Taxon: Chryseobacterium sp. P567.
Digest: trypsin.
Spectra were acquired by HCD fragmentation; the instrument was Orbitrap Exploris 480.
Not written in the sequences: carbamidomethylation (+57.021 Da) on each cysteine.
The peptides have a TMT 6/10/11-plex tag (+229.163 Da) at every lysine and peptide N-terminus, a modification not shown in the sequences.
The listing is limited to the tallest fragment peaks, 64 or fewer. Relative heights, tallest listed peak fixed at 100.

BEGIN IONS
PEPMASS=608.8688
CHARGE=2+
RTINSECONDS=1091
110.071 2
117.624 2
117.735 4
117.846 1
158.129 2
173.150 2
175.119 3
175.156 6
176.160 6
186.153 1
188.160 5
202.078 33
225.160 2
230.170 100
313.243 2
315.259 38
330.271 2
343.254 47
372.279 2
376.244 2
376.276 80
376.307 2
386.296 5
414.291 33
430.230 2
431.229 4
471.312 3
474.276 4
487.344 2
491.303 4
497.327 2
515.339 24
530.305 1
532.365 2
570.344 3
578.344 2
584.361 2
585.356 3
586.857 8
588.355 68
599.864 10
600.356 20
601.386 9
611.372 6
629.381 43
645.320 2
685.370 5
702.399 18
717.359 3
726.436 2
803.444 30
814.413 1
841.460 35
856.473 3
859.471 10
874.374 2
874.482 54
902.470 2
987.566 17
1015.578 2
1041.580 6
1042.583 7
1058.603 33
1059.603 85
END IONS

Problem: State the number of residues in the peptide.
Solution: It has 7 residues.

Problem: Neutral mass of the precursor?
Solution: The m/z less the proton mass (1.00728), all multiplied by 2, is 1215.723 Da.

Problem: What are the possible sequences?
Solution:
1) IATNPDK (0.99)

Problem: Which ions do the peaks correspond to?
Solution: {"230.170": "intact tag", "315.259": "a1", "343.254": "b1", "376.276": "y1", "386.296": "a2", "414.291": "b2", "474.276": "y2-NH3", "487.344": "a3", "491.303": "y2", "497.327": "b3-H2O", "515.339": "b3", "570.344": "y3-H2O", "588.355": "y3", "599.864": "precursor-H2O^2", "600.356": "precursor-NH3^2", "601.386": "a4", "611.372": "b4-H2O", "629.381": "b4", "685.370": "y4-NH3", "702.399": "y4", "726.436": "b5", "803.444": "y5", "841.460": "b6", "856.473": "y6-H2O", "874.482": "y6"}

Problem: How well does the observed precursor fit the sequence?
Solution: The error is +0.1 ppm, given a calculated m/z of 608.8687.

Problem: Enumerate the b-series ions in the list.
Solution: b1, b2, b3, b4, b5 and b6.